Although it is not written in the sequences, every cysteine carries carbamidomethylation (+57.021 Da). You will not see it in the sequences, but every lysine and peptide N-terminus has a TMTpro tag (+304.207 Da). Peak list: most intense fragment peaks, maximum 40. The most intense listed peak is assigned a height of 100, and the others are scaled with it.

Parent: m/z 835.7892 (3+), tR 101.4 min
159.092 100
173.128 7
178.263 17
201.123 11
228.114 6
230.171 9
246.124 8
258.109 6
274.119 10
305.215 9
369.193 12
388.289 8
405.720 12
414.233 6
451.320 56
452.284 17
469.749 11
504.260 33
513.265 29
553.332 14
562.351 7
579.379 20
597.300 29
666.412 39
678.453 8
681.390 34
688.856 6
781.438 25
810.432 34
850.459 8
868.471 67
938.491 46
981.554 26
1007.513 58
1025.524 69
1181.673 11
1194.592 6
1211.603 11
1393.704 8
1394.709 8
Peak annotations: 451.320 (y1 +K), 579.379 (y2 +Q), 666.412 (y3 +S), 781.438 (y4 +D), 868.471 (y5 +S), 981.554 (y6 +I), 1181.673 (y8 +SL), 452.284 (b1 +F), 553.332 (b2 +T), 681.390 (b3 +Q), 810.432 (b4 +E), 938.491 (b5 +Q), 1025.524 (b6 +S), 1211.603 (b7 +W), 562.351 (y2-NH3), 850.459 (y5-H2O), 1007.513 (b6-H2O), 1393.704 (b9-H2O), 173.128 (LS-CO internal), 201.123 (LS internal), 246.124 (SW-CO internal), 258.109 (QE internal), 274.119 (SW internal), 159.092 (immonium W), 305.215 (cleaved tag), 1394.709 (b9-H2O M+1)
Peptide call: FTQEQSWLSLISDSQK
Confidence: very high
Modifications: only the fixed ones | Explained intensity: 79% | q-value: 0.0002 | Protein match: Ectonucleoside triphosphate diphosphohydrolase 1 (Entpd1, P55772) | Order taken from the database: S9-L10

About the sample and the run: The sample was taken from Mus musculus. Experimental condition: material: heart. Cleaved with trypsin. Mass spectrometer: Orbitrap Fusion Lumos. Fragmentation method: HCD.